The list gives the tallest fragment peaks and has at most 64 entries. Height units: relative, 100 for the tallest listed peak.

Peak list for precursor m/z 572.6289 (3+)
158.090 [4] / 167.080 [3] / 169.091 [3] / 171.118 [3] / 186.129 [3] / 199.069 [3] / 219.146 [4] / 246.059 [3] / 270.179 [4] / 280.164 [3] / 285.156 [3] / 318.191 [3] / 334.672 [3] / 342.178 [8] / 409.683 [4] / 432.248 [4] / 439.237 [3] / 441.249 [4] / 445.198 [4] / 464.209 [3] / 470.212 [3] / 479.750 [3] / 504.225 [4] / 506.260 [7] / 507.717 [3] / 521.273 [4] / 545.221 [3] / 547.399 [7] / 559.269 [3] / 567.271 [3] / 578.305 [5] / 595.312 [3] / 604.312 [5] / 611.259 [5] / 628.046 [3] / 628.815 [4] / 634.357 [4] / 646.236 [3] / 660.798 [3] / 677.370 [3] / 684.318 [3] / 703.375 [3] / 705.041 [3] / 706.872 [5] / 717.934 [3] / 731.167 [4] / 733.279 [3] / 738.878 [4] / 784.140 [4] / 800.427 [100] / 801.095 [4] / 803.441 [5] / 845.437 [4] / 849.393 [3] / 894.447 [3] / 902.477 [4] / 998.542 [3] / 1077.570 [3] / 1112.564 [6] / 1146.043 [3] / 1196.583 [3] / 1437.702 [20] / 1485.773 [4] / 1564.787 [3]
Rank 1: NVQVYNPTPNSLDVR [90%]
Modified residues: none
Formula: C74H118N22O25
Theoretical neutral mass: 1714.8638 Da
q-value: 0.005
Measured neutral mass: 1714.865 Da
Order taken from the database: N1-Q3, P7-T8, N10-R15
Marked peaks: y1-NH3 = 158.090, b3 = 342.178, b4 = 441.249, b5 = 604.312, y6 = 703.375, y7 = 800.427, y9 = 998.542, y10 = 1112.564, b11-H2O = 1196.583

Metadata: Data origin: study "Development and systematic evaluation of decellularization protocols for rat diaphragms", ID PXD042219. Sample organism: Rattus norvegicus. The study compares decellularization protocols for rat diaphragms using 1% or 0.1% sodium dodecyl sulfate or 4% sodium deoxycholate, applied by orbital shaking or retrograde perfusion through the vena cava. Decellularized matrices were assessed by DNA quantification, biomechanics, histology, electron microscopy and proteomics. The protein sample was treated with trypsin for digestion. Instrument used: impact II.